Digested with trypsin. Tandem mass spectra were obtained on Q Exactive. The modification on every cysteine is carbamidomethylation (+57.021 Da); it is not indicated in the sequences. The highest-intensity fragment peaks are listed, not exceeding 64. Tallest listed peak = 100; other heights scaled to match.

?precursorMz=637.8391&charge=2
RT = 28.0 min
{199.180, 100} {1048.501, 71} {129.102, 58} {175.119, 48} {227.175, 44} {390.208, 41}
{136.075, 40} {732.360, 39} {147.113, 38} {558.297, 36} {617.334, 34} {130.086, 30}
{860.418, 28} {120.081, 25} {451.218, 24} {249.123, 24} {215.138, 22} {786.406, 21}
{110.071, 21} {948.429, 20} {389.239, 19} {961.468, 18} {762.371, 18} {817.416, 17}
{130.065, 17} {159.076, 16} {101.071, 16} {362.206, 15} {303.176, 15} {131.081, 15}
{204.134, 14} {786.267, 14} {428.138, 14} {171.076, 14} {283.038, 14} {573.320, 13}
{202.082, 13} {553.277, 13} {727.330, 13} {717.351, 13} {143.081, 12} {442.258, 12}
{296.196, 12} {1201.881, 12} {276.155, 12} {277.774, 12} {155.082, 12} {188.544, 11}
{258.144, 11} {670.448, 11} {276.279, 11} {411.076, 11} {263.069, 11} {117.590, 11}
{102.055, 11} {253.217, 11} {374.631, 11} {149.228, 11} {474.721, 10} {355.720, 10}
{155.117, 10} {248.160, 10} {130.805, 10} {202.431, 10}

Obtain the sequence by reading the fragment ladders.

Precursor at m/z 637.8391 and 2+, hence neutral mass 1273.664 Da.

Starting from water plus a proton (19.018), the y series reads from the C-terminus:
y1 175.119: +156.101 = R
y2 303.176: +128.057 = Q
y3 390.208: +87.032 = S
y5 617.334: +227.126 = a gap consistent with A + R, or L/I + N, or Q + V
y6 732.360: +115.026 = D
y7 860.418: +128.058 = Q
y8 961.468: +101.050 = T
y9 1048.501: +87.033 = S
From the final y ion to the whole peptide (MH+): 226.17 = possibly L/I + L/I

The steps fix {226.17}STQD{227.126}SQR, where a mass stands for residues that they leave open.

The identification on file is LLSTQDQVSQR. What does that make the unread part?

226.17: LL, 226.168 by calculation
227.126: QV, 227.127 by calculation
Total: 1273.663 Da calculated, 1273.664 Da from the precursor.

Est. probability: 0.99
Interpreted peaks: 101.07 is immonium Q, 175.12 is y1, 199.18 is a2, 227.18 is b2, 296.20 is b3-H2O, 303.18 is y2, 390.21 is y3, 617.33 is y5, 732.36 is y6, 860.42 is y7, 961.47 is y8, 1048.50 is y9